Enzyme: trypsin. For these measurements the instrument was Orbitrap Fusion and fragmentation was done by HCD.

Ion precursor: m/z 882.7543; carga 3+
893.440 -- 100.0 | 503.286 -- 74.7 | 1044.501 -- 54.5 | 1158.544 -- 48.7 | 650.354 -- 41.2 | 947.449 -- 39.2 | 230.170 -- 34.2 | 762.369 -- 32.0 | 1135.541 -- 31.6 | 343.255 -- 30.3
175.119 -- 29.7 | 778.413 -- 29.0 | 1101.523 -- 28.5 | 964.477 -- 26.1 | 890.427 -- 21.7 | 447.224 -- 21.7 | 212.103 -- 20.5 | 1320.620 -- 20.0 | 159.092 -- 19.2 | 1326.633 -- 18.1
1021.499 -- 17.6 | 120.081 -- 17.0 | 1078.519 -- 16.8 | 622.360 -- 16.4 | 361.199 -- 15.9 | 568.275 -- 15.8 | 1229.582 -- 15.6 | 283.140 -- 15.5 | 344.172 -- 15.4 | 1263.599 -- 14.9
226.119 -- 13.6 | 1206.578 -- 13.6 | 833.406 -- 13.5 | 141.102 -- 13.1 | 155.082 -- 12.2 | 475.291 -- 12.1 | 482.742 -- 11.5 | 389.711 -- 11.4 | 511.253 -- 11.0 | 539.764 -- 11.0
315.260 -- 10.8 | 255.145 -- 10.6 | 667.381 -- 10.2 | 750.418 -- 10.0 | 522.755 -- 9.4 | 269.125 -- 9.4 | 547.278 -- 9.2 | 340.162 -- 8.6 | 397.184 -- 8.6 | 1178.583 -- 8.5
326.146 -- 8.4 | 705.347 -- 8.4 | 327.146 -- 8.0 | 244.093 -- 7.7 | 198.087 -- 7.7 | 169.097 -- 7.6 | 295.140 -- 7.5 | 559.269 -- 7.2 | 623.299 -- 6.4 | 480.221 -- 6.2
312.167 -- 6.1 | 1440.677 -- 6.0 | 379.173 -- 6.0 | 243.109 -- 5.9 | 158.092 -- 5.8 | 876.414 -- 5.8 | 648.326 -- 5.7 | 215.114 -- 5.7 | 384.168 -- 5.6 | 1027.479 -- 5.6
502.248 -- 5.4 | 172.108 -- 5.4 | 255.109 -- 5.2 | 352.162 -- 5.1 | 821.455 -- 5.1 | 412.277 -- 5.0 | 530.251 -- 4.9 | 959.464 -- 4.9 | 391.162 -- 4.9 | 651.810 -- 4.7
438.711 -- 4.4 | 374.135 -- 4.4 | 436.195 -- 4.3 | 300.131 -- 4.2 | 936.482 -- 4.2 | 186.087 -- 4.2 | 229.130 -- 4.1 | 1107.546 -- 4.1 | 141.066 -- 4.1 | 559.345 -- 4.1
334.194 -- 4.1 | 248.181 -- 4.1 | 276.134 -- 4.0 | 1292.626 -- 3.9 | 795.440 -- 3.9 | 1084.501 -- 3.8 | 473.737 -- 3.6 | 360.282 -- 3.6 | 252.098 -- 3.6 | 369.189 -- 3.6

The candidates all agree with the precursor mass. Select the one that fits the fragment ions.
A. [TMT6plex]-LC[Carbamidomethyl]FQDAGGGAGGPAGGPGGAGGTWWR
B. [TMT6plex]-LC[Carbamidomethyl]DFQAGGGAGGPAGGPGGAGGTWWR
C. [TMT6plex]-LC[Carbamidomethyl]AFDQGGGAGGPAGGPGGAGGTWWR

It's A: [TMT6plex]-LC[Carbamidomethyl]FQDAGGGAGGPAGGPGGAGGTWWR. Matched b and y ions per candidate: 28 for A, 26 for B and 25 for C.

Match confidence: 99%
What each peak is: 120.081 (immonium F), 141.102 (internal PA-CO), 155.082 (internal GP), 158.092 (y1-NH3), 159.092 (immonium W), 169.097 (internal PA), 175.119 (y1), 186.087 (internal AGG), 212.103 (internal GGP), 226.119 (internal GPA), 230.170 (tag ion), 243.109 (internal AGGG), 244.093 (internal QD), 269.125 (internal GGPG), 276.134 (internal FQ), 283.140 (internal AGGP), 315.260 (a1), 340.162 (internal PGGAG), 343.255 (b1), 344.172 (y2-NH3), 361.199 (y2), 391.162 (internal FQD), 397.184 (internal PGGAGG), 475.291 (a2), 503.286 (b2), 522.755 (y10^2), 530.251 (y3-NH3), 547.278 (y3), 622.360 (a3), 648.326 (y4), 650.354 (b3), 705.347 (y5), 750.418 (a4), 762.369 (y6), 778.413 (b4), 833.406 (y7), 876.414 (b5-NH3), 890.427 (y8), 893.440 (b5), 936.482 (a6), 947.449 (y9), 964.477 (b6), 1021.499 (b7), 1027.479 (y10-NH3), 1044.501 (y10), 1078.519 (b8), 1084.501 (y11-NH3), 1101.523 (y11), 1107.546 (a9), 1135.541 (b9), 1158.544 (y12), 1178.583 (a10), 1206.578 (b10), 1229.582 (y13), 1263.599 (b11), 1292.626 (a12), 1320.620 (b12), 1326.633 (y14), 1440.677 (y16)